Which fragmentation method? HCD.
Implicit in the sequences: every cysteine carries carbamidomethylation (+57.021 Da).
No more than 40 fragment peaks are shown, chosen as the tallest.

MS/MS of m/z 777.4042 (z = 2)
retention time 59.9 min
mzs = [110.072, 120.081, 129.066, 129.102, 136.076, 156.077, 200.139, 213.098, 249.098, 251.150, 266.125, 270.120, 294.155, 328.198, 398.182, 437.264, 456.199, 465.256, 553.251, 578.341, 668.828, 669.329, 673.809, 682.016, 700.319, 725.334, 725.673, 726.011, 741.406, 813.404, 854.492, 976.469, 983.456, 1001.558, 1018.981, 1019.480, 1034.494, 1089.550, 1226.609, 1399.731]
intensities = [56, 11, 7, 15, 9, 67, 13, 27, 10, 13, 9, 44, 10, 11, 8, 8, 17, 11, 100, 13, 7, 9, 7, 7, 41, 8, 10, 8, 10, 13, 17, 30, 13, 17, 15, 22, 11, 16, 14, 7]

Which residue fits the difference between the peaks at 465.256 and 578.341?
That is a gap of 113.085, so it matches leucine or isoleucine (L/I) (residue mass 113.084).

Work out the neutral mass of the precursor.
From (m/z − 1.00728) × 2 we get 1552.794 Da.

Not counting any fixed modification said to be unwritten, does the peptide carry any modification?
No, nothing to report.

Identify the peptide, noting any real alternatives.
- AKQHLYIFPWGGH - 99%

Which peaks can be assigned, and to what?
Imm-H = 110.072 | Imm-F = 120.081 | Imm-Y = 136.076 | y1 = 156.077 | b2 = 200.139 | y2 = 213.098 | int(HL) = 251.150 | int(QH) = 266.125 | y3 = 270.120 | b3 = 328.198 | int(PWGG) = 398.182 | a4 = 437.264 | y4 = 456.199 | b4 = 465.256 | y5 = 553.251 | b5 = 578.341 | y11-NH3++ = 669.329 | y6 = 700.319 | b6 = 741.406 | y7 = 813.404 | b7 = 854.492 | y8 = 976.469 | b8 = 1001.558 | y9 = 1089.550 | y10 = 1226.609

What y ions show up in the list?
y1, y2, y3, y4, y5, y6, y7, y8, y9 and y10.

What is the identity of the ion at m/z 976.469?
The peak at m/z 976.469 is assigned to y8, which represents the last 8 residues (YIFPWGGH), charge 1+.

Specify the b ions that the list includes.
b2, b3, b4, b5, b6, b7 and b8.

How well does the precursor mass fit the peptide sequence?
The expected m/z is 777.4042, making the error 0.0 ppm.